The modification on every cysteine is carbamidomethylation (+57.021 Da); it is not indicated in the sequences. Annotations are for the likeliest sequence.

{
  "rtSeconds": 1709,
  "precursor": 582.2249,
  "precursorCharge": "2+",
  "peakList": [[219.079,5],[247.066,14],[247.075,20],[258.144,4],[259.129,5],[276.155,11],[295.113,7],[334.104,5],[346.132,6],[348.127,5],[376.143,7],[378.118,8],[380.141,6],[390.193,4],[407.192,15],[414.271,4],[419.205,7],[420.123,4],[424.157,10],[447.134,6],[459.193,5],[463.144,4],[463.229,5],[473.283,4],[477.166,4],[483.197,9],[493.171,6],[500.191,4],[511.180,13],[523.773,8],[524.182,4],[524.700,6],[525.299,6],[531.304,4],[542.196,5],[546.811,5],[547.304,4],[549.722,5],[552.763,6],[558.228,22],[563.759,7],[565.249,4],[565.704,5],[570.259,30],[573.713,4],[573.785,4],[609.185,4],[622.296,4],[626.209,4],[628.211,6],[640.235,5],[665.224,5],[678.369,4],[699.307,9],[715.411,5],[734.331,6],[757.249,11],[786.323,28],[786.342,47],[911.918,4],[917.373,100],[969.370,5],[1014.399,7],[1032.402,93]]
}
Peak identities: 276.155 y2 +EK | 407.192 y3 +M | 570.259 y4 +Y | 699.307 y5 +E | 786.342 y6 +S | 917.373 y7 +M | 459.193 y7^2 | 1032.402 y8 +D | 247.075 b2 +MD | 378.118 b3 +M | 757.249 b6 +SEY | 258.144 y2-H2O | 259.129 y2-NH3 | 1014.399 y8-H2O | 447.134 b4-H2O | 219.079 a2 | 573.713 p-NH3^2 | 295.113 int(YM) | 334.104 int(DMS) | 424.157 int(EYM)
Peptide: MDMSEYMEK, probability 99%
Molecular formula: C47H74N10O18S3; Theoretical neutral mass: 1162.4345 Da; Error: +0.7 ppm; Bonds covered: 7 of 8; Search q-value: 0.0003; Precursor neutral mass: 1162.435 Da; Order not fixed by the main ion series: E8-K9

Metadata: Species of origin: Caulobacter vibrioides NA1000. Recorded for this sample: strain: NA1000; medium: PYE. The protein sample was treated with trypsin for digestion. Instrument = timsTOF Pro.